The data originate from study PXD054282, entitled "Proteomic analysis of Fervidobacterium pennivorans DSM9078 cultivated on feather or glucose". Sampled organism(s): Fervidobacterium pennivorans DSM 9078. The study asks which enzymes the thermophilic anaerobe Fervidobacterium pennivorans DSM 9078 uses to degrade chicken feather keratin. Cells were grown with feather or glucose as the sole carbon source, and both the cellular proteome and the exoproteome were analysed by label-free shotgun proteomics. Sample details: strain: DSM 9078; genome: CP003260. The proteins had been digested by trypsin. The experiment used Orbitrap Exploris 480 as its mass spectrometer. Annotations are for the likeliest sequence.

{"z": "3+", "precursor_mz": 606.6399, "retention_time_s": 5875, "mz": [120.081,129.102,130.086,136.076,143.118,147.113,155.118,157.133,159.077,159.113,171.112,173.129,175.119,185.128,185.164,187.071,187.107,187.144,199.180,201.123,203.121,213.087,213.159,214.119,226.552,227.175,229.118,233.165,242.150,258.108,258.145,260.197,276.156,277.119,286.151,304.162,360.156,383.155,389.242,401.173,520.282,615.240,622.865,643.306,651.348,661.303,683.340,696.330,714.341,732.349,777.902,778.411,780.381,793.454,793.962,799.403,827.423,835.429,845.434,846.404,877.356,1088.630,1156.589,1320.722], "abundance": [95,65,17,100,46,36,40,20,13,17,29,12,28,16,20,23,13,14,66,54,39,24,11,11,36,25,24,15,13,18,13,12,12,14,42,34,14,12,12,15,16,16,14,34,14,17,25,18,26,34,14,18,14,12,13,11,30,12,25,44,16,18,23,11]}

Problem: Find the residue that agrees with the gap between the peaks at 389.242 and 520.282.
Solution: A residue mass of 131.040, that of methionine (M), matches the observed gap of 131.040.

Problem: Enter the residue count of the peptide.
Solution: Its length is 15 residues.

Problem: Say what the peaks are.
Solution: y1 at 147.11, y2 at 276.16, y3 at 389.24, y4 at 520.28, y5 at 683.34, y6 at 846.40, b2 at 227.18, y1-H2O at 129.10, y1-NH3 at 130.09, y2-H2O at 258.15, a2 at 199.18, imm. Y at 136.08

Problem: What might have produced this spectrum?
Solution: ILPDSTMTIYYMLEK
Match confidence: near certain, 99%

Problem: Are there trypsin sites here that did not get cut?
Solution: Zero missed sites.

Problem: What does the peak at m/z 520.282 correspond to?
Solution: m/z 520.282 represents y4, namely the last 4 residues (MLEK), charge 1+.